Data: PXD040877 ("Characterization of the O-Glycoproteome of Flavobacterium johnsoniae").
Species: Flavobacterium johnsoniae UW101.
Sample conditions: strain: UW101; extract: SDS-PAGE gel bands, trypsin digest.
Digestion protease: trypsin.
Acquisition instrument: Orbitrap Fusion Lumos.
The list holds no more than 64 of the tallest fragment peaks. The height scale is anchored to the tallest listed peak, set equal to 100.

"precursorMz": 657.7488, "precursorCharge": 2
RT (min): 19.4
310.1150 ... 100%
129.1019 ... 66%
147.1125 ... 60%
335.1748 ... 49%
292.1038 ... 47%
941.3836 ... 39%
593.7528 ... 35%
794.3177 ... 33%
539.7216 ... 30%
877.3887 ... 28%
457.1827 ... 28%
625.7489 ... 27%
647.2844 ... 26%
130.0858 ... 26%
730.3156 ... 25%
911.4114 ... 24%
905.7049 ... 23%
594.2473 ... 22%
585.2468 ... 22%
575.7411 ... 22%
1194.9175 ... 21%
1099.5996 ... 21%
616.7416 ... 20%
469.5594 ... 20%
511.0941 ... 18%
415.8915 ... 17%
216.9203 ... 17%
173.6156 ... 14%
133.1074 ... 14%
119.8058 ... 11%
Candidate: GDHFM(+15.99)M(+15.99)NDGMK
Confidence in the match: 0.90
Mods: oxidation on M5 and oxidation on M6
Formula: C52H79N15O19S3
Error: -0.6 ppm
Intensity explained: 55%
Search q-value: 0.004
Protein match: Alkyl hydroperoxide reductase/ Thiol specific antioxidant/ Mal allergen (Fjoh_3503, A5FE43)
Location: 109-119
Observed mass: 1313.483 Da
Identified fragments: 129.1019 y_1-H2O, 130.0858 y_1-NH3, 147.1125 y_1, 292.1038 b_3-H2O, 310.1150 b_3, 335.1748 y_3, 457.1827 b_4, 625.7489 precursor-CH4SO++, 647.2844 y_6-CH4SO, 794.3177 y_7-CH4SO, 941.3836 y_8-CH4SO